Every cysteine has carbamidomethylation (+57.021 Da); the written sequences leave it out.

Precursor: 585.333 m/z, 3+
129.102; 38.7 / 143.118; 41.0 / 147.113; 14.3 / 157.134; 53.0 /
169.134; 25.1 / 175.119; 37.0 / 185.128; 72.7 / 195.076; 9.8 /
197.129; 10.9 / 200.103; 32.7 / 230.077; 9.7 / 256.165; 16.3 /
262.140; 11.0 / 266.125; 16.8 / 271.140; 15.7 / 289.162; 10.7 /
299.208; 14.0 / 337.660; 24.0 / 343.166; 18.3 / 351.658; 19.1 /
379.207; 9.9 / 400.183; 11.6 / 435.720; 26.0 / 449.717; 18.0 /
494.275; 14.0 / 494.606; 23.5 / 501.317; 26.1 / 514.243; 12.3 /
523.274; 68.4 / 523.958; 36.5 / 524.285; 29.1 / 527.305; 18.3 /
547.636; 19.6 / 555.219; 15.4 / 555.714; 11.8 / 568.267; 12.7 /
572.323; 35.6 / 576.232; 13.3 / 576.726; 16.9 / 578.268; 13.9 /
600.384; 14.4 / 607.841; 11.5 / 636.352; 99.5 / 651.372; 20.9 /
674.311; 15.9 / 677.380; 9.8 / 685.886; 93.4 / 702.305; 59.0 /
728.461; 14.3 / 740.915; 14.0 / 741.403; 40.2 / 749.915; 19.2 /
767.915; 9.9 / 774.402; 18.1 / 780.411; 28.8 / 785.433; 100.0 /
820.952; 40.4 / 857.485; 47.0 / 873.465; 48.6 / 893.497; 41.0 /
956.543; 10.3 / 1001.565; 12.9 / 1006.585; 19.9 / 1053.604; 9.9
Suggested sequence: LAAQVGAHLLEKPHGGR
Confidence in the match: 99%
Chemical formula: C77H128N26O21
Intensity explained: 56%
Bonds covered: 14 of 16
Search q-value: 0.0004
Precursor neutral mass: 1752.977 Da
Order taken from the database: P13-H14
Explained peaks: 157.13 a2; 175.12 y1; 185.13 b2; 200.10 internal-AQ; 256.17 b3; 262.14 y5^2; 266.13 internal-GAH; 271.14 internal-AAQ; 289.16 y3; 379.21 internal-GAHL; 523.27 y5; 523.96 y15^3; 547.64 y16^3; 572.32 y10^2; 607.84 y11^2; 636.35 y12^2; 651.37 y6; 685.89 y13^2; 740.92 y14-H2O^2; 741.40 y14-NH3^2; 749.92 y14^2; 780.41 y7; 785.43 y15^2; 820.95 y16^2; 893.50 y8; 1006.59 y9

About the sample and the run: The sample: organism: Synechococcus; treatment: cyanophage infection. Proteolysis was carried out with trypsin. Which instrument and fragmentation? Q Exactive and HCD.